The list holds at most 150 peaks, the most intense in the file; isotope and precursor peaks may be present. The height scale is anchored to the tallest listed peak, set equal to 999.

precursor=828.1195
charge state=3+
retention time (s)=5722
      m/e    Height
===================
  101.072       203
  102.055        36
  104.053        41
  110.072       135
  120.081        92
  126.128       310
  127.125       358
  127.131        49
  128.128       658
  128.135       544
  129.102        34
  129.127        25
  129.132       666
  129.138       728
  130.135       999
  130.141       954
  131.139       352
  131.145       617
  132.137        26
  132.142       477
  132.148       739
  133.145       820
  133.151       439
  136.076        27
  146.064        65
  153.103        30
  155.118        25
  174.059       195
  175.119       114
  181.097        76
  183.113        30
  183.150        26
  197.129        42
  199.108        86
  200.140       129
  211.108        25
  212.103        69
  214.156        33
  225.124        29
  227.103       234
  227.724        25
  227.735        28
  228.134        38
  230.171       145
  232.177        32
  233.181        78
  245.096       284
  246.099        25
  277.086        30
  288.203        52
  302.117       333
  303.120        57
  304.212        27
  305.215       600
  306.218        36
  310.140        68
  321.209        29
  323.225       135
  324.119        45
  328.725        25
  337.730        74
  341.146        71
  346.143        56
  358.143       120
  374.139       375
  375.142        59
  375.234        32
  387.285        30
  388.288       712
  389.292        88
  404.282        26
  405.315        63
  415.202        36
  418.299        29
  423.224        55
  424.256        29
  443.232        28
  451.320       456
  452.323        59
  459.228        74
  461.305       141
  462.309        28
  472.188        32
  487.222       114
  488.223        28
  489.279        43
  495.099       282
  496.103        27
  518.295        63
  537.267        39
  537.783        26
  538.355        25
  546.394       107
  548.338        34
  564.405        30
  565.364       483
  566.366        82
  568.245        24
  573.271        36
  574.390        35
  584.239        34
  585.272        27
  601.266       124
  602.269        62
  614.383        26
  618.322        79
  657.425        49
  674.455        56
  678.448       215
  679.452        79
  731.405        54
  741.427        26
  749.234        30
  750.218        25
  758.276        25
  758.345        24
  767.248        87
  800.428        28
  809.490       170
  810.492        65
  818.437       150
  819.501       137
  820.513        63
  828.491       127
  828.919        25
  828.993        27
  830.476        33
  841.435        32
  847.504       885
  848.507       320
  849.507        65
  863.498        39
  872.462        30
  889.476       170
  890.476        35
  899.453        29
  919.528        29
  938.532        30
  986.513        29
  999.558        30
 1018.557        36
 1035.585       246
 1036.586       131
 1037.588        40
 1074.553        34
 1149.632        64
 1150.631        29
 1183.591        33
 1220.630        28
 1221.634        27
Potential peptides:
  (ac)-MQLK(tmtpro)PM(ox)EINPEMLNK(tmtpro) [firm]
PTMs: acetylation on the N-terminus, a TMTpro tag on K4, oxidation on M6 and a TMTpro tag on K15
Precursor mass error: +3.1 ppm
Share of listed intensity explained: 72%
Cleavages seen: 12 of 14
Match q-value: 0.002
Species: Homo sapiens
Precursor neutral mass: 2481.337 Da
Fragment annotation:
reporter ion: 130.14
reporter ion: 130.14
b4: 847.50
reporter ion: 133.15
reporter ion: 132.15
reporter ion: 129.14
reporter ion: 129.13
reporter ion: 128.13
reporter ion: 131.15
whole tag: 305.22
reporter ion: 128.14
y2: 565.36
reporter ion: 132.14
y1: 451.32
reporter ion: 133.15
int PM(ox)E: 374.14
reporter ion: 127.13
reporter ion: 131.14
b2: 302.12
b4 isotope: 848.51
reporter ion: 126.13
y6: 1035.59
y3: 678.45
imm. Q: 101.07
b1: 174.06
y4: 809.49
y6 isotope: 1036.59
int PM(ox)EIN: 601.27
int PEM: 358.14
int PM(ox)EI: 487.22
y2 isotope: 566.37
y3 isotope: 679.45
int NPE: 341.15
y4 isotope: 810.49
a1: 146.06
b4 2nd isotope: 849.51
y7: 1149.63
y6++: 518.30
int PM(ox)EIN isotope: 602.27
int PM(ox)E isotope: 375.14
y1 isotope: 452.32
b2 isotope: 303.12
int QLK(tmtpro): 674.46
reporter ion: 127.13
imm. M: 104.05
y6 2nd isotope: 1037.59
whole tag isotope: 306.22
b3: 415.20
imm. E: 102.06
y6-NH3: 1018.56
y2-NH3: 548.34
b4-NH3: 830.48
int NPEM: 472.19
y5: 938.53
y7 isotope: 1150.63
b4++: 424.26
b7: 1220.63
int PM(ox)EI isotope: 488.22
b7 isotope: 1221.63
int PEMLN: 585.27
reporter ion: 132.14
b6-NH3++: 537.78
reporter ion: 129.13

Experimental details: Sample details: organism: Homo sapiens; influenza A virus; strain: A549; material: cells; fraction: F13. Digestion enzyme: trypsin. Ions fragmented via HCD.